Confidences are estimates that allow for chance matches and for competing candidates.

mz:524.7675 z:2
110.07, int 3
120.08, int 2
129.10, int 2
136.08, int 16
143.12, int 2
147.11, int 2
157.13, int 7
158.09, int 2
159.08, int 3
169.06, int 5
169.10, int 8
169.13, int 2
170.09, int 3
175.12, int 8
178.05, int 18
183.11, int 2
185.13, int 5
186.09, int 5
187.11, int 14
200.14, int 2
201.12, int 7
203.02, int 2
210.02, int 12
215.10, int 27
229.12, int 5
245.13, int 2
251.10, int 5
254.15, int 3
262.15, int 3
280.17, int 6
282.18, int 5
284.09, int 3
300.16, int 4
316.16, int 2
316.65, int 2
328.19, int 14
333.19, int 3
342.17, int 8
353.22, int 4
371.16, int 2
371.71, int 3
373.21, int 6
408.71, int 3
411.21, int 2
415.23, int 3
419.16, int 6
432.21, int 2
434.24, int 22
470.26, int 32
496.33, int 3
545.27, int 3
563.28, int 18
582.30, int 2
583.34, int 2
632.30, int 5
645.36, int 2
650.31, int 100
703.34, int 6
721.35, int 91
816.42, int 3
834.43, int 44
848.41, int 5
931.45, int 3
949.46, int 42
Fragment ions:
* 650.31 = y6
* 721.35 = y7
* 834.43 = y8
* 949.46 = y9
* 215.10 = b2
* 434.24 = y4
* 563.28 = y5
* 328.19 = b3
* 187.11 = a2
* 175.12 = y1
* 157.13 = int. LA-CO
* 201.12 = int. DL-CO
* 703.34 = y7-H2O
* 185.13 = int. LA
* 229.12 = int. DL
* 632.30 = y6-H2O
* 300.16 = int. DLA
* 333.19 = y3
* 545.27 = y5-H2O
* 408.71 = y8-H2O++
* 816.42 = y8-H2O
* 159.08 = int. AS
* 931.45 = y9-H2O
* 262.15 = y2
* 316.65 = y6-H2O++
* 316.16 = y3-NH3
* 158.09 = y1-NH3
* 245.13 = y2-NH3
Rank 1: VDLASETASR
Reliability: confident
Other possibilities: -
Monoisotopic mass: 1047.5197 Da
Matched intensity: 70%
Bond coverage: 9 of 9
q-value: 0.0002
Protein's organism: Mus musculus
Precursor neutral mass: 1047.520 Da

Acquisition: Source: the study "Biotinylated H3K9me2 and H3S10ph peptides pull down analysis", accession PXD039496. Organism: Mus musculus. Protease used: trypsin. The instrument in this experiment was Orbitrap Fusion Lumos. Multiply charged fragments may be listed at their singly charged m/z, since the data were charge-deconvoluted.